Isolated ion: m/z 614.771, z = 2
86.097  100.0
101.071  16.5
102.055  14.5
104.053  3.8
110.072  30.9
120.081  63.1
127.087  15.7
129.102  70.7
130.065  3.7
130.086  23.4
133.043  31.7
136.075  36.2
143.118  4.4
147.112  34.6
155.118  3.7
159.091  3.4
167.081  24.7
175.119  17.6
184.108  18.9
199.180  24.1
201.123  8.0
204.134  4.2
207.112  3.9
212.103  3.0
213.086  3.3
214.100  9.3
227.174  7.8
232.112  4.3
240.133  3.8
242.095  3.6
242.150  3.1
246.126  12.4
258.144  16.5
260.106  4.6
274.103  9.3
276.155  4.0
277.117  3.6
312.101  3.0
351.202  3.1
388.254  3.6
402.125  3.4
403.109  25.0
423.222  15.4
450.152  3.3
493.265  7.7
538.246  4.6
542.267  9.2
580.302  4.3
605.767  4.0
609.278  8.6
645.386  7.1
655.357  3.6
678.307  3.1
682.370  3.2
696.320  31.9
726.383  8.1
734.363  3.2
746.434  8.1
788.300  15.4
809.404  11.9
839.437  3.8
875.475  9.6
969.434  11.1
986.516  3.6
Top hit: QMC[Carbamidomethyl]ISADFEK
Chance of being right: 0.99
Other candidates: nothing close
Modifications: carbamidomethylation on C3 | Elemental formula: C51H81N13O18S2 | Calculated monoisotopic mass: 1227.5264 Da | Intensity explained: 63% | Bond coverage: 8 of 9 | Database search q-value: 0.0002 | From protein: Aspartate--tRNA ligase, cytoplasmic (DPMN_074193, A0A9D3YEV3) | Organism: Dreissena polymorpha | Precursor neutral mass: 1227.527 Da | Order not shown by the fragments: Q1-M2
Explained peaks: 86.097 immonium L/I, 101.071 a1, 102.055 immonium E, 104.053 immonium M, 120.081 immonium F, 129.102 y1-H2O, 130.086 y1-NH3, 133.043 immonium C(cam), 147.112 y1, 201.123 int IS, 232.112 a2, 242.095 b2-H2O, 258.144 y2-H2O, 260.106 b2, 274.103 int SAD, 276.155 y2, 277.117 int FE, 402.125 b3-H2O, 403.109 b3-NH3, 423.222 y3, 538.246 y4, 605.767 precursor-H2O²⁺, 609.278 y5, 678.307 y6-H2O, 696.320 y6, 788.300 b7-H2O, 809.404 y7, 969.434 y8

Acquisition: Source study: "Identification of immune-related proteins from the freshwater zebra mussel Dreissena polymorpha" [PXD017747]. Organism of origin: Dreissena polymorpha. Peptides were generated by digestion with trypsin. Mass spectrometer: Q Exactive HF.